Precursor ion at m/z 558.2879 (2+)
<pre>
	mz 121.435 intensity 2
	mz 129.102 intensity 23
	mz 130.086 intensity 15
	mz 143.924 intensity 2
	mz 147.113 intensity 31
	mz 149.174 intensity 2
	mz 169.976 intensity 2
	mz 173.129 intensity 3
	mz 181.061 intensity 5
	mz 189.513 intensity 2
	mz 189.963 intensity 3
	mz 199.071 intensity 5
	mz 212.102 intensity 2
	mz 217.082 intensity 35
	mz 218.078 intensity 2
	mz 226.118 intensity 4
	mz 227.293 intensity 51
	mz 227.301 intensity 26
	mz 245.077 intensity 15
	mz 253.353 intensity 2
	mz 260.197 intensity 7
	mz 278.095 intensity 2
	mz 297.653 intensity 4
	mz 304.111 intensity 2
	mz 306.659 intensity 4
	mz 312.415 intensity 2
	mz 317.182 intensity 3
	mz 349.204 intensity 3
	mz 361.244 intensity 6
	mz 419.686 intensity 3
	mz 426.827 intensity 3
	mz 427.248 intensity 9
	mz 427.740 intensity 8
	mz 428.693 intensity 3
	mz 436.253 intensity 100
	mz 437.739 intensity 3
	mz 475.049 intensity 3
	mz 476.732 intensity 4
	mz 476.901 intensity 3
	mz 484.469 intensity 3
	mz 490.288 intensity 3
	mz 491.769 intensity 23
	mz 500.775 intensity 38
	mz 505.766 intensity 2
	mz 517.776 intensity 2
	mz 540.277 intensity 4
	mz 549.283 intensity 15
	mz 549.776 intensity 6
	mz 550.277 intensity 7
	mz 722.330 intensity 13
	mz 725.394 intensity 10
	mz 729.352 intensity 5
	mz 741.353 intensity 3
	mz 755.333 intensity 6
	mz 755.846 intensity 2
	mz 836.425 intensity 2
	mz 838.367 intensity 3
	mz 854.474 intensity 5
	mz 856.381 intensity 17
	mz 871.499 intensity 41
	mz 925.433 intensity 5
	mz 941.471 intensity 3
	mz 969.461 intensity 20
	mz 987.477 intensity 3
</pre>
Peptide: DEPQRETLK, very strong
Modifications: none | Elemental formula: C46H78N14O18 | Error: -0.5 ppm | Bond coverage: 6 of 8 | Protein: CD9 antigen (CD9, P21926) | Observed mass: 1114.561 Da
Peaks accounted for:
129.102,y1-18
130.086,y1-17
147.113,y1
217.082,a2
226.118,PQ internal
245.077,b2
260.197,y2
361.244,y3
419.686,b7-18^2
427.248,y7-18^2
427.740,y7-17^2
428.693,b7^2
436.253,y7^2
490.288,y4
491.769,y8-18^2
500.775,y8^2
549.283,precursor-18^2
549.776,precursor-17^2
550.277,precursor-17^2 M+1
725.394,PQRETL internal
755.333,b6
838.367,b7-18
854.474,y7-17
856.381,b7
871.499,y7
941.471,a8
969.461,b8

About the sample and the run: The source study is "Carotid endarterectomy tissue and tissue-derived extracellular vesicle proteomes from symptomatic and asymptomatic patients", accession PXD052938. Taxon: Homo sapiens. Digestion of the proteins employed trypsin. MS2 spectra: HCD, acquired on Orbitrap Exploris 480.